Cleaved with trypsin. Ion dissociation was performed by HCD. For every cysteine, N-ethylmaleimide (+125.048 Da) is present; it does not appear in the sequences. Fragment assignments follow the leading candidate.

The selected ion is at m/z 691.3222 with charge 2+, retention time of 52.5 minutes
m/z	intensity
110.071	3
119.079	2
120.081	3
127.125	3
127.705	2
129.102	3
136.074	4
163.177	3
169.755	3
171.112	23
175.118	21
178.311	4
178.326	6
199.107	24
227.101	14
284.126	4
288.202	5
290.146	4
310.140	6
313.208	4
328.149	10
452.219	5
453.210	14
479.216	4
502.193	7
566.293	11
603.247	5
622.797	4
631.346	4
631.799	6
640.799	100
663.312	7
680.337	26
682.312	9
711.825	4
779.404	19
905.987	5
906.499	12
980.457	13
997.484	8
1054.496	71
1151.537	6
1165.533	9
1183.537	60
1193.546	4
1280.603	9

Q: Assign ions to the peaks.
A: 175.118: y1+ +R | 290.146: y2+ +D | 453.210: y3+ +Y | 566.293: y4+ +L | 680.337: y5+ +N | 779.404: y6+ +V | 997.484: y7+ +W(+31.99) | 1054.496: y8+ +G | 1183.537: y9+ +E | 1280.603: y10+ +P | 640.799: y10++ | 199.107: b2+ +TP | 328.149: b3+ +E | 603.247: b5+ +GW(+31.99) | 663.312: y5-NH3+ | 980.457: y7-NH3+ | 1165.533: y9-H2O+ | 631.799: y10-H2O++ | 310.140: b3-H2O+ | 171.112: a2+ | 682.312: p-H2O++ | 227.101: internal PE | 284.126: internal PEG | 502.193: internal PEGW(+31.99) | 136.074: imm. Y

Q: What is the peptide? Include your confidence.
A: TPEGW(+31.99)VNLYDR (probable)

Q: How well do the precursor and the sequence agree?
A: Calculated m/z 691.3228 implies an error of -0.8 ppm.